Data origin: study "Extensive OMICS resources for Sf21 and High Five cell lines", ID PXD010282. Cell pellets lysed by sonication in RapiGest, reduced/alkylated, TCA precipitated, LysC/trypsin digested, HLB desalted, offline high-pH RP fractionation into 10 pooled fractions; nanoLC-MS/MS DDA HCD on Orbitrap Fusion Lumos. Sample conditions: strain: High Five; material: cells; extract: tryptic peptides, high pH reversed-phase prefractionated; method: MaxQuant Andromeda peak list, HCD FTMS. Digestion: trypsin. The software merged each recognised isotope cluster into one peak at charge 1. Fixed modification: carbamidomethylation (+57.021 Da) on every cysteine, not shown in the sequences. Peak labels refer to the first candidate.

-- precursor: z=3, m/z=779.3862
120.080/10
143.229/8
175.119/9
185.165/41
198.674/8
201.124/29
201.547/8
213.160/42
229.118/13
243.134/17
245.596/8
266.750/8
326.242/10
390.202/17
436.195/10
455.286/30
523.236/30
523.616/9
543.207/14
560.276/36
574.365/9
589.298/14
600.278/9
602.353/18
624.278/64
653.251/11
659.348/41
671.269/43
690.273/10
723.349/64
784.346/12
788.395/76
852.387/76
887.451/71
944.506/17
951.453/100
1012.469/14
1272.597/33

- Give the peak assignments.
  [(120.08, "imm. F"), (175.12, "y1+"), (185.17, "a2+"), (201.12, "int. VT"), (213.16, "b2+"), (229.12, "int. VE"), (243.13, "int. LE"), (326.24, "b3+"), (390.20, "int. LEF"), (436.20, "y3+"), (455.29, "b4+"), (523.24, "y4+"), (543.21, "int. PSNED"), (560.28, "y5-CH4SO+"), (602.35, "b5+"), (624.28, "y5+"), (659.35, "y6-CH4SO+"), (723.35, "y6+"), (852.39, "y7+"), (887.45, "y8-CH4SO+"), (951.45, "y8+"), (1272.60, "b11+")]

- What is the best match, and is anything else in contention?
  LVLEFPSNEDQIVEVTSNM[Oxidation]R
Reliability: 99%

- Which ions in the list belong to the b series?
  b2, b3, b4, b5 and b11.

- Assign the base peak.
  At m/z 951.453 the ion is y8+, which denotes the last 8 residues (VEVTSNMR), charge 1+.